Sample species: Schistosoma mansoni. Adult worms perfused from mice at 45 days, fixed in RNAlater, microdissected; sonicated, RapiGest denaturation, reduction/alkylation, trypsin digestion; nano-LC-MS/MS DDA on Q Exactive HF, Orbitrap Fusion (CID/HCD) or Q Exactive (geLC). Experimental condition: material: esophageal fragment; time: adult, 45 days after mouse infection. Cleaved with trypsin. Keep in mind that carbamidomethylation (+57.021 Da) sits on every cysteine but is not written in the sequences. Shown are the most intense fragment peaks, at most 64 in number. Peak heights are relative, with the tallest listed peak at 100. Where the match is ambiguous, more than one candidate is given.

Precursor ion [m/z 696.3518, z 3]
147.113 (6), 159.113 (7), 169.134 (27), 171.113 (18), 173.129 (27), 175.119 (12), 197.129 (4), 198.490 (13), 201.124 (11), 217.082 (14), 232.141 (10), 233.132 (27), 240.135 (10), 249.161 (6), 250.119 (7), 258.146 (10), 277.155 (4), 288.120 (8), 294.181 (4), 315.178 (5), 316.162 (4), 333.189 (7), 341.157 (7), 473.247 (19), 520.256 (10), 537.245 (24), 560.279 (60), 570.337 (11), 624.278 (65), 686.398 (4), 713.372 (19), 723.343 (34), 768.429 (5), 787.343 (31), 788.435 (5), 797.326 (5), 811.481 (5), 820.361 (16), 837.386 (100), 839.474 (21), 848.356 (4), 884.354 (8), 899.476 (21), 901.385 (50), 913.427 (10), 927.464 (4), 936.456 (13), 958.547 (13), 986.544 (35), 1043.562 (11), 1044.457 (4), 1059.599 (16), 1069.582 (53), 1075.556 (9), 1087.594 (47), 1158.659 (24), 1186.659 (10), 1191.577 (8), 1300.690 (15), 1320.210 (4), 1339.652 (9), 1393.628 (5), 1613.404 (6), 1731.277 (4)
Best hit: GLSVGRPTAFTVNYSGM(ox)TGR, 0.99
Molecular formula: C89H143N27O29S
Calculated mass: 2086.0266 Da
Mass error: +3.3 ppm
Matched intensity: 71%
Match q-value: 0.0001
Observed mass: 2086.034 Da
Ion assignments:
147.113 6 ?
159.113 7 ?
169.134 27 ?
171.113 18 b2
173.129 27 int LS-CO
175.119 12 y1
197.129 4 ?
198.490 13 ?
201.124 11 int LS
217.082 14 ?
232.141 10 y2
233.132 27 ?
240.135 10 b3-H2O
249.161 6 ?
250.119 7 ?
258.146 10 b3
277.155 4 b6-NH3(2+)
288.120 8 ?
294.181 4 ?
315.178 5 y3-H2O
316.162 4 y3-NH3
333.189 7 y3
341.157 7 ?
473.247 19 y5-CH4SO
520.256 10 ?
537.245 24 y5
560.279 60 y6-CH4SO
570.337 11 b6
624.278 65 y6
686.398 4 ?
713.372 19 ?
723.343 34 y7-CH4SO
768.429 5 ?
787.343 31 y7
788.435 5 ?
797.326 5 ?
811.481 5 a9
820.361 16 ?
837.386 100 y8-CH4SO
839.474 21 b9
848.356 4 ?
884.354 8 y8-NH3
899.476 21 ?
901.385 50 y8
913.427 10 ?
927.464 4 ?
936.456 13 y9-CH4SO
958.547 13 a10
986.544 35 b10
1043.562 11 ?
1044.457 4 ?
1059.599 16 a11
1069.582 53 b11-H2O
1075.556 9 ?
1087.594 47 b11
1158.659 24 a12
1186.659 10 b12
1191.577 8 ?
1300.690 15 ?
1320.210 4 ?
1339.652 9 ?
1393.628 5 ?
1613.404 6 ?
1731.277 4 ?